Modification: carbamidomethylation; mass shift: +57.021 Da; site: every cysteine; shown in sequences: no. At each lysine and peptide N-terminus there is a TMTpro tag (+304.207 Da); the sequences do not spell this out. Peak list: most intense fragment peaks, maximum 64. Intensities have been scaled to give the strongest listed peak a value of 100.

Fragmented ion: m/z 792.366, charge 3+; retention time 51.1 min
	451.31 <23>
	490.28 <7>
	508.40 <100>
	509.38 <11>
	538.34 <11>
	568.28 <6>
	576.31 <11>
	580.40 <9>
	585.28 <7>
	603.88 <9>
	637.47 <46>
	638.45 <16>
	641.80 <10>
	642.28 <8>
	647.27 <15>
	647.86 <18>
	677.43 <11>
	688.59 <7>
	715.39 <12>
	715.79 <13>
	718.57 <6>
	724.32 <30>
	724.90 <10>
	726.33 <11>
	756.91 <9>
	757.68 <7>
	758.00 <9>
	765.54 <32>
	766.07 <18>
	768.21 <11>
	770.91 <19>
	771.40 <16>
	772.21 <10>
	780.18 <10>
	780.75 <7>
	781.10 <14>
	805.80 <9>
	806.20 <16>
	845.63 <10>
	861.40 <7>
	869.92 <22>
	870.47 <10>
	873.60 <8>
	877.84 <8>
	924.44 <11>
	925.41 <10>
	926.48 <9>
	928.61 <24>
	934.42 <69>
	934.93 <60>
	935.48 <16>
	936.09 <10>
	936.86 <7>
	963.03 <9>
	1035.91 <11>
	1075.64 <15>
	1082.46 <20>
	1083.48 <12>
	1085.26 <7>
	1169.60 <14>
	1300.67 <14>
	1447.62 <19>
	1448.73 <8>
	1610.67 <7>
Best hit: ADGESCSASMM(+15.99)YQEGK
Match confidence: good
Modifications: oxidation on M11; Calculated mass: 2374.0736 Da; Explained intensity: 61%; Bond coverage: 10 of 15
Assignments:
| m/z | ion |
|---|---|
| 451.31 | y1 |
| 490.28 | y2-H2O |
| 508.40 | y2 |
| 509.38 | y2 isotope |
| 538.34 | y6²⁺ |
| 576.31 | b9-H2O²⁺ |
| 585.28 | b9²⁺ |
| 603.88 | y7²⁺ |
| 637.47 | y3 |
| 638.45 | y3 isotope |
| 647.27 | y8²⁺ |
| 677.43 | b4 |
| 715.39 | b11-H2O²⁺ |
| 724.32 | b11²⁺ |
| 726.33 | y10²⁺ |
| 765.54 | y4 |
| 806.20 | b12²⁺ or y11²⁺ |
| 869.92 | b13²⁺ |
| 924.44 | b6 |
| 928.61 | y5 |
| 934.42 | b14²⁺ |
| 963.03 | b15²⁺ |
| 1075.64 | y6 |
| 1082.46 | b8 |
| 1083.48 | b8 isotope |
| 1169.60 | b9 |
| 1300.67 | b10 |
| 1447.62 | b11 |
| 1448.73 | b11 isotope |
| 1610.67 | b12 |

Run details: Species sampled: Macaca mulatta. Enzyme: trypsin. Instrument used: Orbitrap Fusion. The fragment scans are low resolution (about ±0.5 m/z).